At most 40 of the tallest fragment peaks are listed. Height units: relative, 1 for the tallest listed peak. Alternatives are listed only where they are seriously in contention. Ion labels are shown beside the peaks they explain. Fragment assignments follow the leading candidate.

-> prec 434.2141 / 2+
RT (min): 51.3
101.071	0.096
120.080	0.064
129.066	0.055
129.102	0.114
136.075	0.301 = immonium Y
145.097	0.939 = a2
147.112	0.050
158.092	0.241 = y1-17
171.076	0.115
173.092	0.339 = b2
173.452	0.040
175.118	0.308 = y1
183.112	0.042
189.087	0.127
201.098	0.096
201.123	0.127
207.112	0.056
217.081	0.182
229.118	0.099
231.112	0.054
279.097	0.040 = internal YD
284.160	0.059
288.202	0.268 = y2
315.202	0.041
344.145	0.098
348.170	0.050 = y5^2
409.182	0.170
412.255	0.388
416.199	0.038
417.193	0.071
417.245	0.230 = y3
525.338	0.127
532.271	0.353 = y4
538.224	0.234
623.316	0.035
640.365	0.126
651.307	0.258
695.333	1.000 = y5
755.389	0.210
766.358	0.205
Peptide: TAYDEIR, very high
Modifications: none
Molecular formula: C37H58N10O14
Monoisotopic mass: 866.4134 Da
Matched intensity: 55%
Measured neutral mass: 866.414 Da
Residues whose order the peaks leave open: T1-A2
Likely interfering peptide: IDDLPPAK [z=2] - y1 (147.112), b2 (229.118), y3 (315.202), b3 (344.145), y4 (412.255), y5 (525.338), y6 (640.365), y7 (755.389)

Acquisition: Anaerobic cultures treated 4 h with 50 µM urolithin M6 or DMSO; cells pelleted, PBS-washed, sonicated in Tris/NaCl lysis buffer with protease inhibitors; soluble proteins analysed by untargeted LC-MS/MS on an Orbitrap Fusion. Sample details: material: cell lysate; treatment: vehicle (DMSO); time: 4 h. For digestion, trypsin was used. Mass spectrometer used: Orbitrap Fusion.